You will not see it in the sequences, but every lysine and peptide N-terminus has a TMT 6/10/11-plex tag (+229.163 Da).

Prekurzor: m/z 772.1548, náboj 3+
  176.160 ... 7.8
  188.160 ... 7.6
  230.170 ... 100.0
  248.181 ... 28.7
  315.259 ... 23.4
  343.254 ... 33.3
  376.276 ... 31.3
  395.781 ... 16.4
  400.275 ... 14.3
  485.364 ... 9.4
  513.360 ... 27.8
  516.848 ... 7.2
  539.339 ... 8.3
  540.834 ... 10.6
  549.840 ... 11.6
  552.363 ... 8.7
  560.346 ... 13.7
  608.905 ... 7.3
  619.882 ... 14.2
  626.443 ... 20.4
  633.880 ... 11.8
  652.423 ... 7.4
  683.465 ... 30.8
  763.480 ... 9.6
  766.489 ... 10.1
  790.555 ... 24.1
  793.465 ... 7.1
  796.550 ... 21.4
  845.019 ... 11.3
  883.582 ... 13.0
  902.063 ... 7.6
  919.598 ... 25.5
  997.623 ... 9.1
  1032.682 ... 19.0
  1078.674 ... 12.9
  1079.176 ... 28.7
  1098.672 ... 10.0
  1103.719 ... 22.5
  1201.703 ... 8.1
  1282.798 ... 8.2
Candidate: LGLLGLSNTLAIEGKK (high)
Mods: only the fixed ones | Theoretical neutral mass: 2313.4604 Da | Precursor error: -7.7 ppm | Share of listed intensity explained: 72% | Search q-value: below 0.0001 | Taxon: Equus caballus | Observed mass: 2313.443 Da
Peak annotations: 230.170 is cleaved tag | 315.259 is a1 | 343.254 is b1 | 376.276 is y1 | 395.781 is y3 2+ | 400.275 is b2 | 485.364 is a3 | 513.360 is b3 | 516.848 is y5 2+ | 552.363 is y6 2+ | 608.905 is y7 2+ | 626.443 is b4 | 683.465 is b5 | 766.489 is precursor-NH3 3+ | 790.555 is y3 | 796.550 is b6 | 845.019 is y12 2+ | 883.582 is b7 | 919.598 is y4 | 997.623 is b8 | 1032.682 is y5 | 1098.672 is b9 | 1103.719 is y6 | 1282.798 is b11

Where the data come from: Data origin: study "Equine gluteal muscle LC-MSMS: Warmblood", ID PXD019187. The analysed material came from Equus caballus. Sample conditions: strain: Warmblood; material: gluteus medius muscle; mixed groups: myofibrillar myopathy and control horses in one TMT10 set; extract: RIPA buffer protein extract, tryptic peptides. Enzymatic digestion was performed using trypsin. Instrument of acquisition: Q Exactive HF.